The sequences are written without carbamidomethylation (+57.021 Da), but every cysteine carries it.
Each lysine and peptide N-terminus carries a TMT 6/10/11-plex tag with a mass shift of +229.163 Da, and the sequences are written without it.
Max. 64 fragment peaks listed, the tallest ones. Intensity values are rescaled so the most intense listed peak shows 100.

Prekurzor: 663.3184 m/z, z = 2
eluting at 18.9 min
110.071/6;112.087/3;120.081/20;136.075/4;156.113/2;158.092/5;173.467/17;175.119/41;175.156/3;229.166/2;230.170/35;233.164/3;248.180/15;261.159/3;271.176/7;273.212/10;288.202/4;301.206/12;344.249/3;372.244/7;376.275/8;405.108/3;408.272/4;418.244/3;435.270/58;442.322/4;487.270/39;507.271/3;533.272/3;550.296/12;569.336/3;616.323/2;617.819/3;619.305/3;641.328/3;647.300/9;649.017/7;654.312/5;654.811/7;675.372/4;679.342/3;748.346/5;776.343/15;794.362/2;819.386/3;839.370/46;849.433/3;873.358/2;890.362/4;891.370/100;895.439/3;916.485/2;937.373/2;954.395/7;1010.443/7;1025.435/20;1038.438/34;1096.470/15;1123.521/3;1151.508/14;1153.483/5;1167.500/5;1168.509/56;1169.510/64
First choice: AADCEDFLR
Estimated probability: 99%
Competing matches: -
Modifications: only the fixed ones
Precursor error: -4.7 ppm
Matched intensity: 66%
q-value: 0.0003
Observed mass: 1324.622 Da
Order not shown by the fragments: none
Fragment assignments:
- Imm-R-NH3, 112.087
- Imm-F, 120.081
- y1-NH3, 158.092
- y1, 175.119
- tag ion, 230.170
- internal FL-CO, 233.164
- internal FL, 261.159
- y2-NH3, 271.176
- a1, 273.212
- y2, 288.202
- b1, 301.206
- a2, 344.249
- b2, 372.244
- internal DCE, 405.108
- y3-NH3, 418.244
- y3, 435.270
- b3, 487.270
- y4-NH3, 533.272
- y4, 550.296
- a4, 619.305
- b4, 647.300
- precursor-H2O++, 654.312
- precursor-NH3++, 654.811
- y5, 679.342
- a5, 748.346
- b5, 776.343
- y6, 839.370
- b6-H2O, 873.358
- b6, 891.370
- y7-NH3, 937.373
- y7, 954.395
- a7, 1010.443
- y8, 1025.435
- b7, 1038.438

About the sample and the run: Material from Thermochaetoides thermophila was analysed. Recorded for this sample: strain: CGMCC 3.17990; material: mycelium; medium: CCM medium; time: 3 days growth; temperature: 30, 50 and 55 °C mixed in one TMT set; fraction: 1. Proteolysis: trypsin. The instrument was Q Exactive Plus, and the fragmentation method was HCD.